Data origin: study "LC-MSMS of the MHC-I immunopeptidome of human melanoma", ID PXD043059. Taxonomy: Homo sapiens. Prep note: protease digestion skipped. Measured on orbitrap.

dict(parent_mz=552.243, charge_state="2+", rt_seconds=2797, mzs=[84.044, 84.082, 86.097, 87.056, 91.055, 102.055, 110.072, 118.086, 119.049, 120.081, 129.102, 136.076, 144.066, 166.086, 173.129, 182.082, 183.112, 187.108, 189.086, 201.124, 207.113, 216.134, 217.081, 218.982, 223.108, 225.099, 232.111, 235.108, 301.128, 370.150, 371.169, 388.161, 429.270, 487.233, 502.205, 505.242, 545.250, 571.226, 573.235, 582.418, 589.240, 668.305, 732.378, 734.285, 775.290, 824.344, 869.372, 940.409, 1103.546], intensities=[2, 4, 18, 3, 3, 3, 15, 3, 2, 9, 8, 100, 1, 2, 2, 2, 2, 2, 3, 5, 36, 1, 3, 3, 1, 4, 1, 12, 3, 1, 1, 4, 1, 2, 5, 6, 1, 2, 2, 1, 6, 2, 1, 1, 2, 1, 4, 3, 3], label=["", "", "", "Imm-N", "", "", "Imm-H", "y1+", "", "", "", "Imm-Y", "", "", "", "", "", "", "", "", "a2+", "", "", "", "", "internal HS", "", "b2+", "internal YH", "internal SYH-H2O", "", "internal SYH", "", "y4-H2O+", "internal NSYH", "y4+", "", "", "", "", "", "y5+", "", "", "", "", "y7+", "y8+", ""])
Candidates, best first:
  YANSYHSYV	firm, 98%
Modifications: none | Molecular formula: C51H66N12O16 | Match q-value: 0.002 | Protein: Fatty acid CoA ligase Acsl3 (ACSL3, O95573) | Taxon: Homo sapiens | Neutral mass: 1102.471 Da | Order not shown by the fragments: N3-S4, H6-Y8